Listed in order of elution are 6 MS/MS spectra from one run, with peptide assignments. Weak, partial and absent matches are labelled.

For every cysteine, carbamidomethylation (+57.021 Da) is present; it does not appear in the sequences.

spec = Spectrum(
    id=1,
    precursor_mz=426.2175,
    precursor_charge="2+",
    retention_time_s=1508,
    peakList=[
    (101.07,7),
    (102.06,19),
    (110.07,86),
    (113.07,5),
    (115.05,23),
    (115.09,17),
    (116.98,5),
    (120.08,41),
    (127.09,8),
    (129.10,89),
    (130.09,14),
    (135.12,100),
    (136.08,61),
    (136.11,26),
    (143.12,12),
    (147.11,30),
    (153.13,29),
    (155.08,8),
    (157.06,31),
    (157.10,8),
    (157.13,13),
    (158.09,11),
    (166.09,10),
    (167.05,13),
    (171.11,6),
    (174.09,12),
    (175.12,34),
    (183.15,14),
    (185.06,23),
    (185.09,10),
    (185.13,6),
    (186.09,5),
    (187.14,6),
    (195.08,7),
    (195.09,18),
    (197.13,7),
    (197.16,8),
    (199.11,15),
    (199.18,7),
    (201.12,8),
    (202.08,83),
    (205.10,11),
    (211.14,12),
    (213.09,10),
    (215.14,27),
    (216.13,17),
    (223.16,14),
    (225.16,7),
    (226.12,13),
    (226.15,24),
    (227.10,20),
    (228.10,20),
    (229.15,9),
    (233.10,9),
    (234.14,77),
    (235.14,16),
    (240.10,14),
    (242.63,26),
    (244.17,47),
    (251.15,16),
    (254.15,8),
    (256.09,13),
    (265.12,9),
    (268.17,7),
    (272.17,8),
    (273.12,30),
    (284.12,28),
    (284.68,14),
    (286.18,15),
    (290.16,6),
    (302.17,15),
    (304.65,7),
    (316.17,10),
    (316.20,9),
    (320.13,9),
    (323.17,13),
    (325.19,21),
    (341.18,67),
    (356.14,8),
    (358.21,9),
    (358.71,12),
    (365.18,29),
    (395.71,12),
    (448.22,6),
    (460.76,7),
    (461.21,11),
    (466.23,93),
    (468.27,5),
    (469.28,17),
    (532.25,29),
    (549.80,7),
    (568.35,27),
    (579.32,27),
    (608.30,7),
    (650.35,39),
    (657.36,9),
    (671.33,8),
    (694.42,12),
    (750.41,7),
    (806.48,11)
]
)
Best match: SNAITMSK (confidence 99%)
Modified residues: none
Neutral mass: 850.420 Da
Order not shown by the fragments: S1-N2
Labelled peaks:
147.11	y1 +K
234.14	y2 +S
365.18	y3 +M
466.23	y4 +T
579.32	y5 +I
290.16	y5++
650.35	y6 +A
202.08	b2 +SN
273.12	b3 +A
129.10	y1-H2O
130.09	y1-NH3
216.13	y2-H2O
448.22	y4-H2O
185.06	b2-NH3
256.09	b3-NH3
174.09	a2
268.17	internal AIT-H2O
286.18	internal AIT
320.13	internal TMS

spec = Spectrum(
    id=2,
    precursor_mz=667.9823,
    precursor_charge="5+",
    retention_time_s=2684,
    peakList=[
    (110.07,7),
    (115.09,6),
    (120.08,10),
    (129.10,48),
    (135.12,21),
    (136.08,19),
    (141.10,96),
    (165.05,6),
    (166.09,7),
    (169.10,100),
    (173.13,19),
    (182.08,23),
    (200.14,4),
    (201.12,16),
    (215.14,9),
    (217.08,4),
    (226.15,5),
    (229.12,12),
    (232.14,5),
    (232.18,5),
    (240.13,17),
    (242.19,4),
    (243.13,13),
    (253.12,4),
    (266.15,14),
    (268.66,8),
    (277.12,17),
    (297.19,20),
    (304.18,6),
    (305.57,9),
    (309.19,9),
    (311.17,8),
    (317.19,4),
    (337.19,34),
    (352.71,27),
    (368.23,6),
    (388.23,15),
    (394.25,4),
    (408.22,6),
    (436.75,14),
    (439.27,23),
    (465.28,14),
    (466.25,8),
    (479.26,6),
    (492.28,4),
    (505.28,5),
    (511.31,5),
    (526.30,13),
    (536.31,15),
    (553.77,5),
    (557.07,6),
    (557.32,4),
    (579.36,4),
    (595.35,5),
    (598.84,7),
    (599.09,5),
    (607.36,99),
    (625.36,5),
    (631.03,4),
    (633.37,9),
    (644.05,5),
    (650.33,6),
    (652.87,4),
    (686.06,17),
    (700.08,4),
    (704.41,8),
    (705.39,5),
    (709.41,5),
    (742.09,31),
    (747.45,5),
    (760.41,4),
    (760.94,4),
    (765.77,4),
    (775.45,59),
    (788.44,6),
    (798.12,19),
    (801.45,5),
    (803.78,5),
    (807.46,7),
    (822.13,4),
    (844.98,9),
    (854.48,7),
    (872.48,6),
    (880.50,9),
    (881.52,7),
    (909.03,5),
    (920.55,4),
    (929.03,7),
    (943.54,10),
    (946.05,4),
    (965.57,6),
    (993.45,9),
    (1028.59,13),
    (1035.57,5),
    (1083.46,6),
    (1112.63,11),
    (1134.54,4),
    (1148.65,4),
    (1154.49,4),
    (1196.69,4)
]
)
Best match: unknown
Neutral mass: 3334.875 Da

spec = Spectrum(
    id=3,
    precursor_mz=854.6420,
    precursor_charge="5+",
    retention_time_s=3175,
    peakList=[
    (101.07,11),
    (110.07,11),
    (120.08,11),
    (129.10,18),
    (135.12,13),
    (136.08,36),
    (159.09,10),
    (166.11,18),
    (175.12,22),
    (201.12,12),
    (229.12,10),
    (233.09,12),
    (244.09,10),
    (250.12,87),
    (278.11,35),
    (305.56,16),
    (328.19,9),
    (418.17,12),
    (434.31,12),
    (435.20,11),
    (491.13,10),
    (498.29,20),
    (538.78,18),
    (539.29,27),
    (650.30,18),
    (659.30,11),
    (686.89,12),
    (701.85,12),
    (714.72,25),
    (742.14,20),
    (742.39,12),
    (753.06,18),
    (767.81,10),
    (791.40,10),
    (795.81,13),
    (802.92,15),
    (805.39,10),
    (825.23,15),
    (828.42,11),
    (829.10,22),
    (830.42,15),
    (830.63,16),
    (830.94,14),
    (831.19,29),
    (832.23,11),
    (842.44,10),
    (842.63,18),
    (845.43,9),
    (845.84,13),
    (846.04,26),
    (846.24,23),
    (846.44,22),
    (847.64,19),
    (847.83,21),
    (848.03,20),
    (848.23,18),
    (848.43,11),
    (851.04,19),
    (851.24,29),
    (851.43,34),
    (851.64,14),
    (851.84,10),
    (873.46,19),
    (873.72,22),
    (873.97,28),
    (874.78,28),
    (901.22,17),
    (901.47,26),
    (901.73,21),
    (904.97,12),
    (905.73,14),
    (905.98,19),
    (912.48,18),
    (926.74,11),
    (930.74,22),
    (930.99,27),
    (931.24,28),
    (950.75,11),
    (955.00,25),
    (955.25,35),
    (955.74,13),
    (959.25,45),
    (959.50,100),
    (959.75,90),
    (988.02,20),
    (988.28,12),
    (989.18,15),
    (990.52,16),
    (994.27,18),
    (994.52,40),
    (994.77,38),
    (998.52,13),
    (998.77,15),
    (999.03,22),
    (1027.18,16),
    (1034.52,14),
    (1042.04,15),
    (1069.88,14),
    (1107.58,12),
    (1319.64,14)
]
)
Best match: unassigned
Neutral mass: 4268.174 Da

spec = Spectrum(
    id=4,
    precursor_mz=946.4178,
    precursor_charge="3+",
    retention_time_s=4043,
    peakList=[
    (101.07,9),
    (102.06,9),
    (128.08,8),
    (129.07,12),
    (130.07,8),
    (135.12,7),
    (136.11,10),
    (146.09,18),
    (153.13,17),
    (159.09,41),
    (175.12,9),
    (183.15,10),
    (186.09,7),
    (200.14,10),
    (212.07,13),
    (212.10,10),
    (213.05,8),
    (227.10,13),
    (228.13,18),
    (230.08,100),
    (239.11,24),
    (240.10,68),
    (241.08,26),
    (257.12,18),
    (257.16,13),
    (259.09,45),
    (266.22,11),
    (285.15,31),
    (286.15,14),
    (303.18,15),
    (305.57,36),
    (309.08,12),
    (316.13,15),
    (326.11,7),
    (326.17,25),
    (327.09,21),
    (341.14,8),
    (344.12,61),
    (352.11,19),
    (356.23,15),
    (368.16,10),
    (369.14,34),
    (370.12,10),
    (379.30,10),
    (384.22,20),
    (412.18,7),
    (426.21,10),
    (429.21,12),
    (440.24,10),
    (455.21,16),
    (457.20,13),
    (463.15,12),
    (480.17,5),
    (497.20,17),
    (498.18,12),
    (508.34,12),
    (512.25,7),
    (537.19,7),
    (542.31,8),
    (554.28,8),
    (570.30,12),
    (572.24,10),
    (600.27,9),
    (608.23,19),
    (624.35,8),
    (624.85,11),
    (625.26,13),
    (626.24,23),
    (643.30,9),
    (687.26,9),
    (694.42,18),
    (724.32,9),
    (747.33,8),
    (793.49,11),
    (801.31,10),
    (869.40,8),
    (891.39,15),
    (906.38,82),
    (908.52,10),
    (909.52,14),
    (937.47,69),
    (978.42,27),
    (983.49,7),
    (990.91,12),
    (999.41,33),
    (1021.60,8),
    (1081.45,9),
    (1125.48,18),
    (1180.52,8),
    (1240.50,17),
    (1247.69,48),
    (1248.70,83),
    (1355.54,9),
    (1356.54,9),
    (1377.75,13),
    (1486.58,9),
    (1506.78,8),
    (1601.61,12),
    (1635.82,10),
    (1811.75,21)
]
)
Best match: DNNLGGAVVWPLDMDDFSGSFCHQR (confidence 99%)
Modified residues: only the fixed ones
Neutral mass: 2836.232 Da
Order not shown by the fragments: D1-N2, G5-V9, P11-L12, G19-S20
Labelled peaks:
175.12	y1 +R
303.18	y2 +Q
440.24	y3 +H
600.27	y4 +C
747.33	y5 +F
891.39	y7 +GS
978.42	y8 +S
1125.48	y9 +F
1240.50	y10 +D
1355.54	y11 +D
1486.58	y12 +M
1601.61	y13 +D
801.31	y13++
1811.75	y15 +PL
906.38	y15++
999.41	y16++ +W
230.08	b2 +DN
344.12	b3 +N
457.20	b4 +L
990.91	y16-NH3++
212.07	b2-H2O
213.05	b2-NH3
326.11	b3-H2O
327.09	b3-NH3
497.20	b5-NH3
625.26	b7-NH3
724.32	b8-NH3
316.13	a3
429.21	a4
186.09	internal GGA
228.13	internal LGG
285.15	internal NLG
326.17	internal PLD
512.25	internal WPLD
572.24	internal PLDMD
687.26	internal PLDMDD
101.07	Imm-Q
159.09	Imm-W
1356.54	y11 13C

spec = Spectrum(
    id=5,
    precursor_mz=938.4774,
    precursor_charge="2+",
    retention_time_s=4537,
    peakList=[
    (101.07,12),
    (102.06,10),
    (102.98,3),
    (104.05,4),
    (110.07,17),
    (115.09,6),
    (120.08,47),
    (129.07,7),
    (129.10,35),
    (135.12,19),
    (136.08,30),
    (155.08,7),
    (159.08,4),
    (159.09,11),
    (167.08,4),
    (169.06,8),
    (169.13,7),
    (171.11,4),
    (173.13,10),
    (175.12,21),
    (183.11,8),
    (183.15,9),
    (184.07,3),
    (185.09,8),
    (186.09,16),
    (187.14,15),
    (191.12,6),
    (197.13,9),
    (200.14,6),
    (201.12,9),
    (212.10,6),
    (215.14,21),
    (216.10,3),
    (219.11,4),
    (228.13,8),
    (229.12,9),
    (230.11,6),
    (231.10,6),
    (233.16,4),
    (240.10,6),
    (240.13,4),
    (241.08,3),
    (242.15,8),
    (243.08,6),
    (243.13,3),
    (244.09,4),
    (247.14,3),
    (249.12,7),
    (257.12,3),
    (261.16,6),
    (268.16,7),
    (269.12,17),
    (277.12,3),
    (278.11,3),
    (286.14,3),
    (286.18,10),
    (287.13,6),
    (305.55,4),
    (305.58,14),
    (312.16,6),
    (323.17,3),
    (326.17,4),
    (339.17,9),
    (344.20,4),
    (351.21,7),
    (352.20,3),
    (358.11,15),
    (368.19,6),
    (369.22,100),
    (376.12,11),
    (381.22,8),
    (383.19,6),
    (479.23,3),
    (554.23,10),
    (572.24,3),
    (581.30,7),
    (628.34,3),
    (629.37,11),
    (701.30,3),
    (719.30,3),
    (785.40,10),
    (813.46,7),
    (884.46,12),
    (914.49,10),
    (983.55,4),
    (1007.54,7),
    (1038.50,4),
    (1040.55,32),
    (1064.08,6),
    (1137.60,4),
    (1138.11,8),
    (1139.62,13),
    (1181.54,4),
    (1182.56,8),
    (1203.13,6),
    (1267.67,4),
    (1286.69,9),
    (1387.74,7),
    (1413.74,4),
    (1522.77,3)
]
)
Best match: unknown
Neutral mass: 1874.940 Da

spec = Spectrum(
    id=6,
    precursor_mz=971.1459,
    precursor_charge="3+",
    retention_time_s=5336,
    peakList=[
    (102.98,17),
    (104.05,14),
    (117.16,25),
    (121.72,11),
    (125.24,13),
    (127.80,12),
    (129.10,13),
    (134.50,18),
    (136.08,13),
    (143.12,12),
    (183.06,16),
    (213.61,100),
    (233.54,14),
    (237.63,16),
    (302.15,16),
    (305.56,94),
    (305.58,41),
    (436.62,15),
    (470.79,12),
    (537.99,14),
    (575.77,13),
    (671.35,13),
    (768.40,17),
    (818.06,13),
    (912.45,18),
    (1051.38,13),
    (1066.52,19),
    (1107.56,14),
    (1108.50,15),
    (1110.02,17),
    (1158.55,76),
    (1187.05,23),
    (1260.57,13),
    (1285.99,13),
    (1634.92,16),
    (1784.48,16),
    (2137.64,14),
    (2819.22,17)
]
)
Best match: no reliable match
Neutral mass: 2910.416 Da

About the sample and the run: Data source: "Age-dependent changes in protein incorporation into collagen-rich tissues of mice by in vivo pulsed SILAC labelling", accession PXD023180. The sample material stems from Mus musculus. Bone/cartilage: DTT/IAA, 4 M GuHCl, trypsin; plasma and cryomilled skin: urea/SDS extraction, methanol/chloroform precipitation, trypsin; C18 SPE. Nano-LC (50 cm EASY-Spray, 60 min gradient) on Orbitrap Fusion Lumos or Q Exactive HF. Sample details: treatment: pulsed SILAC heavy lysine diet. Protease: trypsin. Frag. method: HCD.